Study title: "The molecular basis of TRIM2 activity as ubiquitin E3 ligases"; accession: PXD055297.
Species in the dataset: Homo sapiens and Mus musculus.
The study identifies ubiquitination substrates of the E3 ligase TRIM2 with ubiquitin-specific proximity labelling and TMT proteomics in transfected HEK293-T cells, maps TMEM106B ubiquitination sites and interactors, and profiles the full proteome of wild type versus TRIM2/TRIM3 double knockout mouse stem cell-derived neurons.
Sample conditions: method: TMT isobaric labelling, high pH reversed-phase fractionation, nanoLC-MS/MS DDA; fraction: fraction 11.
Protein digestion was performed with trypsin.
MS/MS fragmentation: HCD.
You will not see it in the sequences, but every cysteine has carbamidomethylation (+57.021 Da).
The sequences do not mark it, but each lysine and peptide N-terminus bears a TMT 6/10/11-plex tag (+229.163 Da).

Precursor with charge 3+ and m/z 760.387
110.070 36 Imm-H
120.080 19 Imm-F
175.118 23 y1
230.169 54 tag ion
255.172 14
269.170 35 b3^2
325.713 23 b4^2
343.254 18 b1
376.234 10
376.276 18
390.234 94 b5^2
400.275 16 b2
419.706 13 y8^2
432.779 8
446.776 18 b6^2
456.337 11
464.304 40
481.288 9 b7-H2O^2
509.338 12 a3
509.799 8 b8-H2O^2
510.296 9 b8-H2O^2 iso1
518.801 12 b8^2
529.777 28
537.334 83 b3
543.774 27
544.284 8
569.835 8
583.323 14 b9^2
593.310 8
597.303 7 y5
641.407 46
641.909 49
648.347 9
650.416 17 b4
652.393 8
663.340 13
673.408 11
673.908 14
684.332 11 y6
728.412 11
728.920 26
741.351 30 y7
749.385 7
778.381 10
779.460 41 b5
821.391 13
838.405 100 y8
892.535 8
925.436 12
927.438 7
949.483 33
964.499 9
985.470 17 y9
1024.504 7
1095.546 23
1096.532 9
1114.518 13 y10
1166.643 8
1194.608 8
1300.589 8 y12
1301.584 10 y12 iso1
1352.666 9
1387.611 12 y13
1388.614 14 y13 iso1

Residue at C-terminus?
Arginine (R).

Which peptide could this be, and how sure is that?
1. LGHLEISGEEFPGSSATYR (0.99)

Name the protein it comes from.
tRNA N(3)-cytidine methyltransferase METTL2 (Mettl2, Q8BMK1, Mus musculus), residues 158 to 176.